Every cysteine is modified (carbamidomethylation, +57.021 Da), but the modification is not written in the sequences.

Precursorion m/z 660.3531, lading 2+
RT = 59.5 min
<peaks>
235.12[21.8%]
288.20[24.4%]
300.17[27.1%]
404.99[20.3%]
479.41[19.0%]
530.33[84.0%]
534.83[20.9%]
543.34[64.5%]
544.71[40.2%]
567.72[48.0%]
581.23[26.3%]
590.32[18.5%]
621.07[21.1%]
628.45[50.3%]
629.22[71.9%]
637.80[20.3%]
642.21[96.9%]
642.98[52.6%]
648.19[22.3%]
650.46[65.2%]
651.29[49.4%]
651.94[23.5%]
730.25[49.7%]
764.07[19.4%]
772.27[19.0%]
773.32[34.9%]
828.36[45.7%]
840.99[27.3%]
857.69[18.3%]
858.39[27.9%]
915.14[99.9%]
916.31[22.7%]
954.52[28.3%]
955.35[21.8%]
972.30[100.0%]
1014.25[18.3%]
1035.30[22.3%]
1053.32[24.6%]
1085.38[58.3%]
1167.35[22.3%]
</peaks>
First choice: GTFVSGEYLVNK[Label:13C(6)]
ID confidence: 99%
Modified residues: a heavy SILAC label on K12 | Chemical formula: C54[13C]6H92N14O19 | Calculated mass: 1318.6864 Da | Mass error: +3.9 ppm | Intensity explained: 32% | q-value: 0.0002 | Protein match: Interferon-activable protein 204 (Ifi204, P0DOV2) | Protein positions: 539-550 | Organism: Mus musculus
Ions assigned: 915.14 is y8; 642.21 is y5; 828.36 is y7; 954.52 is b9; 840.99 is b8; 581.23 is y10^2; 1053.32 is b10; 916.31 is y8 isotope; 1167.35 is b11; 1035.30 is b10-H2O; 955.35 is b9 isotope; 404.99 is b4; 479.41 is y4; 1014.25 is y9

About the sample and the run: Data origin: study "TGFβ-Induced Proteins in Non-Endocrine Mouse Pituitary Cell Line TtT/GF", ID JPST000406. The biological material was derived from Mus musculus. The digesting enzyme was trypsin. Measured on LTQ Orbitrap. Fragment tolerance: 0.5 m/z.